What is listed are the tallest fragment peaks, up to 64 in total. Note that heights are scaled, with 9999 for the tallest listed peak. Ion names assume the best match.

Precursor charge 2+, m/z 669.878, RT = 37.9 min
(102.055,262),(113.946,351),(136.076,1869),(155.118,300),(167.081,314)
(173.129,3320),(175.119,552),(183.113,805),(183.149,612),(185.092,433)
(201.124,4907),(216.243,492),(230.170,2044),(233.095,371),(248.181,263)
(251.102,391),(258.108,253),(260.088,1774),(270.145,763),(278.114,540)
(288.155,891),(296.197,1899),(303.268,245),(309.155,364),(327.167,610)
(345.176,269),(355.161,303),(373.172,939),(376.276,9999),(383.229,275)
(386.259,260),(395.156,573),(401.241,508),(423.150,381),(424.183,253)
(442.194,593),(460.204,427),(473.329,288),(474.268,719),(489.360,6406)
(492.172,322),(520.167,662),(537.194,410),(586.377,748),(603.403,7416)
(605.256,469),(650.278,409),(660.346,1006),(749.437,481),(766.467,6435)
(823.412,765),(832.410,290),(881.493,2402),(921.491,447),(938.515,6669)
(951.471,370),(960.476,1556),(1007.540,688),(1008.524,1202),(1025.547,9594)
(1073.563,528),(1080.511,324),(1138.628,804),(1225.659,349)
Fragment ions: y1 +K(tmt) = 376.276, y2 +L = 489.360, y3 +N = 603.403, y4 +Y = 766.467, y5 +D = 881.493, y6 +G = 938.515, y7 +S = 1025.547, y8 +I = 1138.628, y9 +S = 1225.659, b2 +LS = 201.124, b4 +IS = 401.241, y3-NH3 = 586.377, y4-NH3 = 749.437, y6-NH3 = 921.491, y7-H2O = 1007.540, y7-NH3 = 1008.524, b2-H2O = 183.113, b3-H2O = 296.197, b4-H2O = 383.229, a2 = 173.129, int SGD = 260.088, int SIS-H2O = 270.145, int YN = 278.114, int SIS = 288.155, int SISG = 345.176, int ISGD = 373.172, int SGDY = 423.150, immonium Y = 136.076, tag ion = 230.170
Best candidate: LSISGDYNLK(tmt)
Conf.: near certain, 99%
Molecular formula: C57[13C]4H100N13[15N]O19
Monoisotopic mass: 1337.7394 Da
Explained intensity: 82%
Observed mass: 1337.741 Da
Order not shown by the fragments: none

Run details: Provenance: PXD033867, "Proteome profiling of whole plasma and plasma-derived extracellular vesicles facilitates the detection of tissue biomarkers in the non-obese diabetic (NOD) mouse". The sample analysed here came from Mus musculus. Experimental condition: strain: NOD; fraction: HiRIEF fraction 02. Protein cleavage by trypsin. Acquisition: HCD on Q Exactive HF.